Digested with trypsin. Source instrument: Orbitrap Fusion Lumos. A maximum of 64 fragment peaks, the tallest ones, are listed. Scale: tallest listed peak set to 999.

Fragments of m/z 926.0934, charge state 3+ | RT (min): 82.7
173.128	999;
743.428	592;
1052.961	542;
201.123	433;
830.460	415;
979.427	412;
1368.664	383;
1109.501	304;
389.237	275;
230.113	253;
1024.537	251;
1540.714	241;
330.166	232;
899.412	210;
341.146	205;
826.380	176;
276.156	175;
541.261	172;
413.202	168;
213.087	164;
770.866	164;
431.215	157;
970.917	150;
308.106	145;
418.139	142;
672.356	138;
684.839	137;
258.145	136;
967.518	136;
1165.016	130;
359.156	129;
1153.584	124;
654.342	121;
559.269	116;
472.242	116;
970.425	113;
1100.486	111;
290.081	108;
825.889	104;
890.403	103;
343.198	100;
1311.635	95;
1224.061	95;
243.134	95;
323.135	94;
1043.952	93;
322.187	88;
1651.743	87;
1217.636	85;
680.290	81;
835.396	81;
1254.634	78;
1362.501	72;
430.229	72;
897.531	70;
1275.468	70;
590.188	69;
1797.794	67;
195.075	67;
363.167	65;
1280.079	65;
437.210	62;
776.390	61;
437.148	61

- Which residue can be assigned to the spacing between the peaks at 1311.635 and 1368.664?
  The observed gap, 57.029, agrees with the residue mass of glycine (G), 57.021.

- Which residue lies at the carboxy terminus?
  Lysine [K].

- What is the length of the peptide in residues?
  Number of residues: 26.

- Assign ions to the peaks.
  * 276.156 = y2
* 389.237 = y3
* 743.428 = y7
* 830.460 = y8
* 967.518 = y9
* 1024.537 = y10
* 1153.584 = y11
* 1254.634 = y12
* 1311.635 = y13
* 1368.664 = y14
* 684.839 = y14++
* 1540.714 = y16
* 770.866 = y16++
* 1797.794 = y18
* 899.412 = y18++
* 979.427 = y19++
* 1052.961 = y20++
* 1109.501 = y21++
* 1224.061 = y23++
* 201.123 = b2
* 330.166 = b3
* 431.215 = b4
* 559.269 = b5
* 672.356 = b6
* 258.145 = y2-H2O
* 1651.743 = y17-NH3
* 825.889 = y17-H2O++
* 826.380 = y17-NH3++
* 890.403 = y18-H2O++
* 970.425 = y19-H2O++
* 970.917 = y19-NH3++
* 1043.952 = y20-H2O++
* 1165.016 = y22-NH3++
* 1280.079 = y24-NH3++
* 413.202 = b4-H2O
* 541.261 = b5-H2O
* 654.342 = b6-H2O
* 173.128 = a2
* 230.113 = internal-TQ
* 243.134 = internal-LE
* 290.081 = internal-C(+57.02)E
* 308.106 = internal-FC(+57.02)
* 341.146 = internal-ETQ-H2O
* 343.198 = internal-TQL
* 359.156 = internal-ETQ
* 418.139 = internal-C(+57.02)EQ
* 437.148 = internal-FC(+57.02)E
* 472.242 = internal-LETQ

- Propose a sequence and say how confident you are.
  - SLETQLFC(+57.02)EQGDGGTEGHSPSGILEK - confident

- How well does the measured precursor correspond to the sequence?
  Computed m/z 926.0959, giving -2.7 ppm error.

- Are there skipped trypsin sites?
  None present.